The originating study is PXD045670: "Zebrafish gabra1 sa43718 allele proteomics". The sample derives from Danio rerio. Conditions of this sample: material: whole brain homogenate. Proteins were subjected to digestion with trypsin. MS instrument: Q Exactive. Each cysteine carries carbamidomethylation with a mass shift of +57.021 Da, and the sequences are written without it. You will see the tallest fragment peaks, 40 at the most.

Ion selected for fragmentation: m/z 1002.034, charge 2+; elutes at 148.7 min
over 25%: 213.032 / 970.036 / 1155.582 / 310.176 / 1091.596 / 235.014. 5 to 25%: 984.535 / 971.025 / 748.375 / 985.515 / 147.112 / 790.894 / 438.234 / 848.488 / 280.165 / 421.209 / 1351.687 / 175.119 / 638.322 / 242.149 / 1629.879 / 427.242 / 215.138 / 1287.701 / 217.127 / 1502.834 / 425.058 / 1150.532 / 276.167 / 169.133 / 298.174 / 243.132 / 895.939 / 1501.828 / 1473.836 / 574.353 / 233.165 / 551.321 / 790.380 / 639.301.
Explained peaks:
y1: 147.112
PVT-H2O internal: 280.165
PVT internal: 298.174
y2: 310.176
y3-NH3: 421.209
b4: 427.242
y3: 438.234
y4: 551.321
y7: 848.488
prec-CH4SO++: 970.036
b10: 1155.582
b12-CH4SO: 1287.701
b12: 1351.687
b14-CH4SO: 1501.828
b14-CH4SO iso1: 1502.834
Best hit: VNGRPLEM(ox)IEPVTLQYK
Chance of being right: 0.90
Elemental formula: C89H147N23O27S
Monoisotopic mass: 2002.0557 Da
Matched intensity: 41%
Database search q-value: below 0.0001
Precursor neutral mass: 2002.053 Da